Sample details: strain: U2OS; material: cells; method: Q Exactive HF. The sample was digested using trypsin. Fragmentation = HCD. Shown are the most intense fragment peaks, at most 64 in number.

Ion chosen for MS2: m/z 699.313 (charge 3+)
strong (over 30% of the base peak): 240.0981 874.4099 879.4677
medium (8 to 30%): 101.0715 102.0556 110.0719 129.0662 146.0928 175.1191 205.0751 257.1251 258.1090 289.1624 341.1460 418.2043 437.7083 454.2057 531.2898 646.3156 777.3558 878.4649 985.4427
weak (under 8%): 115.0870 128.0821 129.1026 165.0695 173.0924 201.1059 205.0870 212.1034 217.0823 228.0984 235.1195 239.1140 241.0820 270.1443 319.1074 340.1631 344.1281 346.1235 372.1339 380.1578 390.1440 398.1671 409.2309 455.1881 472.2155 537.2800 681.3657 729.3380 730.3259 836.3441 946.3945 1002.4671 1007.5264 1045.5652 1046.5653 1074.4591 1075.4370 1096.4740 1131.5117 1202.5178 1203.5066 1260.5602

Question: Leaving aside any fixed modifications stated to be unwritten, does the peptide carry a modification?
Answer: Yes, report oxidation on M5.

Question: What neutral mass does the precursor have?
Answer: Multiplying (m/z − 1.00728) by 3 gives a neutral mass of 2094.917 Da.

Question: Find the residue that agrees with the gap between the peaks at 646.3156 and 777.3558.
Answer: The difference is 131.0402, which corresponds to methionine (M), residue mass 131.0405.

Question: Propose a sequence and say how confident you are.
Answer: ESEKM[+15.9949]KSEEQPMDLENR
Certainty: very strong

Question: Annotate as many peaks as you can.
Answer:
immonium Q: 101.07
a1: 102.06
y1: 175.12
b2: 217.08
internal-EQ-H2O: 240.10
internal-EQ: 258.11
y2: 289.16
internal-PMD: 344.13
b3: 346.12
y3: 418.20
y7²⁺: 437.71
y4: 531.29
y5: 646.32
y12-H2O²⁺: 729.34
y6: 777.36
y7: 874.41
y8-NH3: 985.44
y8: 1002.47
y9: 1131.51
y10: 1260.56

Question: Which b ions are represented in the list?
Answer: b2 and b3.

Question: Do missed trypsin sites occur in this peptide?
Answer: No cut occurred after K4 and K6, so the count is 2.

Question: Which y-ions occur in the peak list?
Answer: y1, y2, y3, y4, y5, y6, y7, y8, y9 and y10.

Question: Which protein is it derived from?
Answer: Remodeling and spacing factor 1 (RSF1, Q96T23), residues 249 to 265.